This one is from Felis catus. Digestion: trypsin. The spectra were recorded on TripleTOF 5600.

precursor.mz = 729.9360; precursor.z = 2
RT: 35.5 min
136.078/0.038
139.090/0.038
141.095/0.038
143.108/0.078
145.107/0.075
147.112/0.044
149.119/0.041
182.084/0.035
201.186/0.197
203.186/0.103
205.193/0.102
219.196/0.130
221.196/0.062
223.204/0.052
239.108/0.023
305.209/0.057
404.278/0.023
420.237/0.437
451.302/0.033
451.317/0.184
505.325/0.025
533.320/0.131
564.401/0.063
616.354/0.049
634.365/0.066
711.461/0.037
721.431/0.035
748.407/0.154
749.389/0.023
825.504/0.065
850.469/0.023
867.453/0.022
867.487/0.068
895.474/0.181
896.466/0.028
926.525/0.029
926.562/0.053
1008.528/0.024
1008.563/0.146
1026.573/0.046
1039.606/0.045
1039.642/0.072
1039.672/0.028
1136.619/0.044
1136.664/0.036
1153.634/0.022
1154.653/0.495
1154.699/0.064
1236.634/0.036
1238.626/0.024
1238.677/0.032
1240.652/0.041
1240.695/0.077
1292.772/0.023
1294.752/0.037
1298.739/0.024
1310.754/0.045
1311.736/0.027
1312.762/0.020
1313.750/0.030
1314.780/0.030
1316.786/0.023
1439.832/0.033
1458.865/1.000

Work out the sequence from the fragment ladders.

The precursor appears at m/z 729.9360 with charge 2+; its neutral mass is 1457.857 Da.

y ladder as read from the C-terminus, with water plus a proton (19.018) as the base:
y1 451.317: +432.299 = K(+304.21)
y2 564.401: +113.084 = L/I
y3 711.461: +147.060 = F
y4 825.504: +114.043 = N
y5 926.562: +101.058 = T
y6 1039.642: +113.080 = L/I
From the last y ion to the whole peptide (MH+): 419.22 = D with the terminal +304.21

b ions read from the N-terminal end; the starting point is a proton (1.007):
b1 420.237: +419.230 = D with the terminal +304.21
b2 533.320: +113.083 = L/I
b3 634.365: +101.045 = T
b4 748.407: +114.042 = N
b5 895.474: +147.067 = F
b6 1008.563: +113.089 = L/I
Step from the last b ion to MH+ less water: 432.29 = K(+304.21)

Assigned peptide [iTRAQ8plex]-DLTNFLK[iTRAQ8plex], theoretical mass 1457.870 Da. Caveat: nothing in these steps tells L from I.

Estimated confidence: very high
Interpreted peaks:
whole tag: 305.209
b1: 420.237
y1: 451.317
a2: 505.325
b2: 533.320
y2: 564.401
b3-H2O: 616.354
b3: 634.365
y3: 711.461
prec-NH3++: 721.431
b4: 748.407
y4: 825.504
a5: 867.487
b5: 895.474
y5: 926.562
b6: 1008.563
y6: 1039.642
prec: 1458.865